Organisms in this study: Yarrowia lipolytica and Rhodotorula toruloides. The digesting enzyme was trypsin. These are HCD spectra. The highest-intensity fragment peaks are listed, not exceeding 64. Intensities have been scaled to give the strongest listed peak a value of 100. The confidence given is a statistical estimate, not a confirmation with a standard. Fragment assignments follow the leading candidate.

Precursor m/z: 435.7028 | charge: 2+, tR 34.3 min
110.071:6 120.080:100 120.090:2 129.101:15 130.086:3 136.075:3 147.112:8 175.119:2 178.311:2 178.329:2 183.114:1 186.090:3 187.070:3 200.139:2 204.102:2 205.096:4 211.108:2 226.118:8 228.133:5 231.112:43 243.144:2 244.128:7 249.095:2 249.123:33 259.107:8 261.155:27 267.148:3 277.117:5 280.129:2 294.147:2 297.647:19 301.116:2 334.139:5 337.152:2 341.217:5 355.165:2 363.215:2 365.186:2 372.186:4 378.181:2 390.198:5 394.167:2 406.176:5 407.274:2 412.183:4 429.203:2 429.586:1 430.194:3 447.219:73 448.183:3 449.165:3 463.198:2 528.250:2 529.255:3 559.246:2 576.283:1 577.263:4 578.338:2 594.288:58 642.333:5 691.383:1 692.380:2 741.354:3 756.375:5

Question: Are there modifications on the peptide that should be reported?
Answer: No.

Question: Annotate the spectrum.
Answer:
y1 +K	147.112
y2 +N	261.155
y3 +E	390.198
y4 +G	447.219
y5 +F	594.288
y5²⁺	297.647
y6 +F	741.354
b2 +EF	277.117
y1-H2O	129.101
y1-NH3	130.086
y2-H2O	243.144
y2-NH3	244.128
y3-H2O	372.186
y4-NH3	430.194
y5-NH3	577.263
b2-H2O	259.107
b3-H2O	406.176
b4-H2O	463.198
a2	249.123
int. GE	187.070
int. FG	205.096
int. FGE	334.139
int. FGEN	448.183
F immonium	120.080

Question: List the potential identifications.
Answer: EFFGENK
Estimated confidence: 0.99

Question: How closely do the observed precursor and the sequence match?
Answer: Theoretical m/z 435.7032; mass error -1.0 ppm.

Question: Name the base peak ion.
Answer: You are looking at F immonium at m/z 120.080, which corresponds to the immonium ion of phenylalanine.